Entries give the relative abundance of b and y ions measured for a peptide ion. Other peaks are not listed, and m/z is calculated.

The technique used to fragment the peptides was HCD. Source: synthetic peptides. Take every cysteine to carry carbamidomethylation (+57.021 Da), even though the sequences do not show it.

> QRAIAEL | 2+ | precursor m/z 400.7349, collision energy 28
132.102,590 y1
235.148,30 b4(2+)
261.145,30 y2
270.666,50 b5(2+)
285.167,40 b2
332.182,20 y3
335.188,30 b6(2+)
356.204,80 b3
469.288,350 b4
540.325,730 b5
669.368,1000 b6

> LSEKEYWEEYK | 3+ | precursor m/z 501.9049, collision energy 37
147.113,640 y1
201.123,100 b2
310.176,1000 y2
439.219,290 y3
568.261,480 y4
587.304,100 b5
587.774,170 y8(2+)
695.812,50 y10(2+)
750.367,70 b6
754.341,430 y5
917.404,500 y6
1046.447,470 y7
1174.542,170 y8

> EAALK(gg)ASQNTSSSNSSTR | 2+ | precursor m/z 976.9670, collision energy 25
175.119,40 y1
272.124,140 b3
363.199,90 y3
385.208,100 b4
450.231,110 y4
627.346,320 b5
651.306,110 y6
698.383,310 b6
738.338,230 y7
784.867,400 y14(2+)
825.370,260 y8
841.409,450 y15(2+)
876.927,300 y16(2+)
913.474,100 b8
926.417,300 y9
1027.517,90 b9
1040.460,350 y10
1128.564,140 b10
1168.519,230 y11
1255.551,720 y12
1326.588,1000 y13
1568.726,150 y14

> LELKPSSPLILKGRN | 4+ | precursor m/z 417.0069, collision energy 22
243.134,212 b2
294.185,30 y5(2+)
304.199,45 y8(3+)
346.183,61 y3
350.727,15 y6(2+)
394.572,106 y11(3+)
426.745,30 b8(2+)
437.270,91 y12(3+)
455.795,91 y8(2+)
474.278,91 y4
474.965,455 y13(3+)
483.287,30 b9(2+)
499.311,30 y9(2+)
517.979,970 y14(3+)
542.827,30 y10(2+)
587.362,45 y5
591.354,1000 y11(2+)
655.401,30 y12(2+)
965.567,30 b9

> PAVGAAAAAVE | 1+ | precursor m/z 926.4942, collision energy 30
169.097,190 b2
247.129,50 y2
268.166,300 b3
325.187,270 b4
396.224,610 b5
467.261,730 b6
538.298,930 b7
609.336,1000 b8
680.373,670 b9
779.441,270 b10

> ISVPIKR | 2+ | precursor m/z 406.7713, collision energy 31
175.119,140 y1
201.123,170 b2
257.179,280 y4(2+)
303.214,30 y2
306.713,70 y5(2+)
350.229,20 y6(2+)
416.298,50 y3
513.351,1000 y4
612.419,160 y5
699.451,390 y6

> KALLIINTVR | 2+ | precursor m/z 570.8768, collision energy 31
175.119,130 y1
200.139,160 b2
274.187,10 y2
313.223,230 b3
375.235,40 y3
426.307,290 b4
483.821,10 b9(2+)
489.278,210 y4
539.392,160 b5
602.362,720 y5
652.476,30 b6
715.446,1000 y6
828.530,820 y7
941.614,880 y8
1012.651,790 y9